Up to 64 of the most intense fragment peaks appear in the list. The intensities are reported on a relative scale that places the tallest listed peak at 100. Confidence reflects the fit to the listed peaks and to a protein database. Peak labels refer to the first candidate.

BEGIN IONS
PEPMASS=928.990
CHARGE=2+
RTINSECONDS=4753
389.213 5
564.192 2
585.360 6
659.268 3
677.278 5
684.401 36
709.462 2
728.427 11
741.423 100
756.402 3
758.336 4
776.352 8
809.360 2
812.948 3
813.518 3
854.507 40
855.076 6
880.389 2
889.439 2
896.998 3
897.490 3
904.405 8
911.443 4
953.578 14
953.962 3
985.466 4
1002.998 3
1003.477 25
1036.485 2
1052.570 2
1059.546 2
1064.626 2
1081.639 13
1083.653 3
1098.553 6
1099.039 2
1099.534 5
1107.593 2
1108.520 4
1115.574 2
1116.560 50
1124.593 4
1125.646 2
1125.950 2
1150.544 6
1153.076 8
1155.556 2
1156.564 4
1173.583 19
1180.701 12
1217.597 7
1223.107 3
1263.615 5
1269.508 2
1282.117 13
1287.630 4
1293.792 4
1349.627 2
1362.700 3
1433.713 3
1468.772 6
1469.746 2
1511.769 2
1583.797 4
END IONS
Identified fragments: 741.423 -> y7, 1116.560 -> b10, 854.507 -> y8, 684.401 -> y6, 1003.477 -> b9, 1173.583 -> b11, 953.578 -> y9, 1081.639 -> y10, 1180.701 -> y11, 776.352 -> b7, 904.405 -> b8, 1468.772 -> b14, 1098.553 -> b10-H2O, 1099.534 -> b10-NH3, 677.278 -> b6, 389.213 -> y3, 985.466 -> b9-H2O, 1156.564 -> b11-NH3, 758.336 -> b7-H2O, 1293.792 -> y12, 1583.797 -> b15, 659.268 -> b6-H2O, 896.998 -> prec-CH4SO++, 1155.556 -> b11-H2O, 564.192 -> b5
Proposed peptide: M[+15.9949]ETGEIVQVIGPVVDVR [secure]
Mods: oxidation on M1
Calculated mass: 1855.9713 Da
Intensity explained: 72%
Bonds covered: 9 of 16

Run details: Protease for the digest: trypsin. Peptides were fragmented with CID and the spectra were recorded on LTQ Orbitrap Velos.